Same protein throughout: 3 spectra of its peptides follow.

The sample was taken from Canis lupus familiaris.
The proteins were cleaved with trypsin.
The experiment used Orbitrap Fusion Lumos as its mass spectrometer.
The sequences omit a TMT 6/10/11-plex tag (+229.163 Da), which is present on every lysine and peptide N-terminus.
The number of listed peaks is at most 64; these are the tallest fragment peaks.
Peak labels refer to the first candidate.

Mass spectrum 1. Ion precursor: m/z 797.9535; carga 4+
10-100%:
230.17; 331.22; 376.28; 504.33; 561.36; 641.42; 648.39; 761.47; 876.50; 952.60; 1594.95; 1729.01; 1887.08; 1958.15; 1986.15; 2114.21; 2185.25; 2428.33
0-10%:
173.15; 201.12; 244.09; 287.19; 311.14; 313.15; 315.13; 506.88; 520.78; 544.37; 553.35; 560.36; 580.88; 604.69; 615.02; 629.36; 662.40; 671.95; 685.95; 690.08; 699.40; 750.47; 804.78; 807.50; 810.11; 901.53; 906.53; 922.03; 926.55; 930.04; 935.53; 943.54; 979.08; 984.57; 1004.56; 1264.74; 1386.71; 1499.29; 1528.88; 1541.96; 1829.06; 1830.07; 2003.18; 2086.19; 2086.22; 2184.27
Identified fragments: 376.28 y1 +K, 504.33 y2 +Q, 561.36 y3 +G, 648.39 y4 +S, 761.47 y5 +I, 876.50 y6 +D, 1004.56 y7 +Q, 580.88 b4++, 685.95 b6++ +PL, 750.47 b7++ +E, 807.50 b8++ +N, 1729.01 b9 +D, 1830.07 b10 +T, 1887.08 b11 +G, 1986.15 b12 +V, 2114.21 b13 +Q, 2185.25 b14 +A, 2428.33 b16 +QD, 810.11 b16+++, 906.53 b10-H2O++, 935.53 b11-NH3++, 984.57 b12-H2O++, 1958.15 a12, 2086.22 a13, 201.12 internal-IS, 244.09 internal-EN, 315.13 internal-AQD, 230.17 tag ion
Proposed peptide: KSEKPLENDTGVQAQDISGQK
Confidence in the match: very high

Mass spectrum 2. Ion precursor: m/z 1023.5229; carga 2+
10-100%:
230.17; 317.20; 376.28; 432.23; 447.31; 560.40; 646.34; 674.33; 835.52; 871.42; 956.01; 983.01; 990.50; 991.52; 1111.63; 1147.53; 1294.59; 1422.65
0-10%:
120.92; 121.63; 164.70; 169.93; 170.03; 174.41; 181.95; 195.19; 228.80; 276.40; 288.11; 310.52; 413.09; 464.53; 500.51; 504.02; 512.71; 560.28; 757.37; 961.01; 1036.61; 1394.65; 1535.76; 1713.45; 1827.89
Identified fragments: 376.28 y1 +K, 447.31 y2 +A, 560.40 y3 +I, 835.52 y5 +FQ, 1111.63 y7 +FE, 317.20 b1 +S, 432.23 b2 +D, 560.28 b4 +AG, 674.33 b5 +N, 757.37 b6-CH4SO, 871.42 b7-CH4SO, 1147.53 b9-CH4SO, 1294.59 b10-CH4SO, 1422.65 b11-CH4SO, 646.34 a5, 991.52 prec-CH4SO++, 230.17 tag ion
Proposed peptide: SDAGNM[+15.9949]NFEFQIAK
Confidence in the match: very high

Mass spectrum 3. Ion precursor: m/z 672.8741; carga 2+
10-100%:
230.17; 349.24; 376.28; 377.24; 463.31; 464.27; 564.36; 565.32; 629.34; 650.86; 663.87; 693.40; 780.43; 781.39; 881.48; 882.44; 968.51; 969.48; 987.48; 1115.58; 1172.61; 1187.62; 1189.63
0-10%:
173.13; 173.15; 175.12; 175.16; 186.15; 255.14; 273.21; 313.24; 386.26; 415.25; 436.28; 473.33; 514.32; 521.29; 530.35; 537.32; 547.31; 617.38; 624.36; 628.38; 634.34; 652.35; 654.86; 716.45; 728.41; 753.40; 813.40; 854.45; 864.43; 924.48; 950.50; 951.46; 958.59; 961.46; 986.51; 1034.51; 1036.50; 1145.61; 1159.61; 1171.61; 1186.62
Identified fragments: 376.28 y1 +K, 463.31 y2 +S, 564.36 y3 +T, 693.40 y4 +E, 780.43 y5 +S, 881.48 y6 +T, 968.51 y7 +S, 377.24 b1 +F, 464.27 b2 +S, 565.32 b3 +T, 652.35 b4 +S, 781.39 b5 +E, 882.44 b6 +T, 969.48 b7 +S, 950.50 y7-H2O, 547.31 b3-H2O, 634.34 b4-H2O, 864.43 b6-H2O, 951.46 b7-H2O, 349.24 a1, 436.28 a2, 537.32 a3, 624.36 a4, 753.40 a5, 854.45 a6, 663.87 prec-H2O++, 230.17 tag ion
Proposed peptide: FSTSETSK
Confidence in the match: very high

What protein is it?
E3 SUMO-protein ligase RanBP2 (RANBP2, A0A8C0PI74).